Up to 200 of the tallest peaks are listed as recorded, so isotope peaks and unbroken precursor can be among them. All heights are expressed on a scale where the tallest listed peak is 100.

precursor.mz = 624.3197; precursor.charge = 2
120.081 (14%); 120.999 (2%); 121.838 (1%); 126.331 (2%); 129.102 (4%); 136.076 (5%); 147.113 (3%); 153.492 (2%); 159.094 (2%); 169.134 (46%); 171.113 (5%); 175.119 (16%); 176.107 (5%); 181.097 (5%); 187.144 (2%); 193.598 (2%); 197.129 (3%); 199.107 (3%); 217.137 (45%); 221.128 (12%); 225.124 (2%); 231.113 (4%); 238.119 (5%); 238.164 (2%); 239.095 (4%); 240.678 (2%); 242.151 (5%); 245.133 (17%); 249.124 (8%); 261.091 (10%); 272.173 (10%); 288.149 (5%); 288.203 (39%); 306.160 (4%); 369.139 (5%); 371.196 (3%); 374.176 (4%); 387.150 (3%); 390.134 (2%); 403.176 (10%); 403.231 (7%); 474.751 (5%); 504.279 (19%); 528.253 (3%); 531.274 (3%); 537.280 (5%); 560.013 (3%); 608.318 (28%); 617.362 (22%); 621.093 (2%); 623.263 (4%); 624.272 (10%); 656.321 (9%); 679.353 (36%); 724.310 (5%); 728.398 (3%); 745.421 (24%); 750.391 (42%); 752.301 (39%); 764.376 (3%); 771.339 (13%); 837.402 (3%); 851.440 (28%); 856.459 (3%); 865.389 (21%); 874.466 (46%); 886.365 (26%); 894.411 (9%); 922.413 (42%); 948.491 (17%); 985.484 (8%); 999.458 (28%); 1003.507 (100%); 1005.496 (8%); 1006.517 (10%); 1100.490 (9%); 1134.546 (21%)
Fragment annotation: [(175.119, "y1"), (217.137, "a2"), (245.133, "b2"), (288.203, "y2"), (369.139, "int(EEQ-H2O)"), (371.196, "int(EQL)"), (374.176, "b3"), (387.150, "int(EEQ)"), (390.134, "int(MEE)"), (403.231, "y3"), (504.279, "y4"), (617.362, "y5"), (728.398, "y6-NH3"), (745.421, "y6"), (856.459, "y7-H2O"), (874.466, "y7"), (1003.507, "y8"), (1134.546, "y9")]
Best match: LMEEQLTDLR (0.99)
Modified residues: none
Formula: C52H90N14O19S
Monoisotopic mass: 1246.6227 Da
Precursor error: +1.7 ppm
Matched intensity: 38%
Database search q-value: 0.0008
Residues the ladder does not order: none

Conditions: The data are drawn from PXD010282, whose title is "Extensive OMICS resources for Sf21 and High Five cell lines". The study's record names Spodoptera frugiperda and Trichoplusia ni. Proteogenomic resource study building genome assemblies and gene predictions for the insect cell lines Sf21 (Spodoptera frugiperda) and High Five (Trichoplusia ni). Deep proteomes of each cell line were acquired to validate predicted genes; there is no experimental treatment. Sample details: strain: High Five; material: cells; extract: tryptic peptides, high pH reversed-phase prefractionated; method: MaxQuant Andromeda peak list, HCD FTMS. The protease here was trypsin. The peak lists were processed by MaxQuant, which moves fragments of known charge to their 1+ m/z.